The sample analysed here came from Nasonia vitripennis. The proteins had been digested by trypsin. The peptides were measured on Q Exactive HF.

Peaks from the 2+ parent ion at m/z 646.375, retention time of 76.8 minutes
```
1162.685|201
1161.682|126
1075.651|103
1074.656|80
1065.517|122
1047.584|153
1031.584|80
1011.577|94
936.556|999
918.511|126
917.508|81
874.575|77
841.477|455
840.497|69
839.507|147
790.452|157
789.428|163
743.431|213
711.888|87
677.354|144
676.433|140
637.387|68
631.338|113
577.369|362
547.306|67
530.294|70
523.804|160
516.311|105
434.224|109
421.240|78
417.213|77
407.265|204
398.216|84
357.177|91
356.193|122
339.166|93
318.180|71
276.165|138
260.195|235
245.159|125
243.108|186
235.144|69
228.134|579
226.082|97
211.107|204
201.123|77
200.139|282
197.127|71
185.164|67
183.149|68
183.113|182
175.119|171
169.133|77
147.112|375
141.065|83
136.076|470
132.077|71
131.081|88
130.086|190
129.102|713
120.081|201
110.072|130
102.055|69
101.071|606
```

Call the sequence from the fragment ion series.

Since the precursor at m/z 646.375 has charge 2+, its neutral mass is 1290.735 Da.

The y ladder begins at 19.018 (water plus a proton) and is read from the C-terminus:
y1 147.112: +128.094 = K
y2 260.195: +113.083 = L/I
y3 407.265: +147.070 = F
y5 577.369: +170.104 = a gap that could be A + V, or G + L/I
y6 676.433: +99.064 = V
y7 839.507: +163.074 = Y
y8 936.556: +97.049 = P
Interval from the last y ion to the full peptide (MH+): 355.19 = an open gap

b series, read from the N-terminus, beginning at a proton (1.007):
b2 228.134: +227.127 = a gap that could be A + R, or L/I + N, or Q + V
b3 356.193: +128.059 = Q

Together the steps give [227.127 Da]QPYV[170.104 Da]FLK, with each open stretch written as its mass. Each L may be isoleucine.

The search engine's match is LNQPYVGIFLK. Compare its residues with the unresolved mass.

LN accounts for the 227.127 gap (calc. 227.127).
GI accounts for the 170.104 gap (calc. 170.106).
The whole peptide comes to 1290.734 Da, against 1290.735 measured.

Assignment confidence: confident, 99%
Fragment annotation:
| m/z | ion |
|---|---|
| 101.071 | imm(Q) |
| 120.081 | imm(F) |
| 129.102 | y1-18 |
| 130.086 | y1-17 |
| 136.076 | imm(Y) |
| 147.112 | y1 |
| 200.139 | a2 |
| 211.107 | b2-17 |
| 228.134 | b2 |
| 243.108 | int. NQ |
| 260.195 | y2 |
| 318.180 | int. GIF |
| 339.166 | b3-17 |
| 356.193 | b3 |
| 407.265 | y3 |
| 417.213 | int. PYVG |
| 530.294 | int. PYVGI |
| 577.369 | y5 |
| 676.433 | y6 |
| 839.507 | y7 |
| 936.556 | y8 |
| 1047.584 | y9-17 |
Another precursor seems to contribute: KSAEFLLQLLK/2 at m/z 645.40, with y7 874.575, b8 917.508, y9 1074.656, y10 1161.682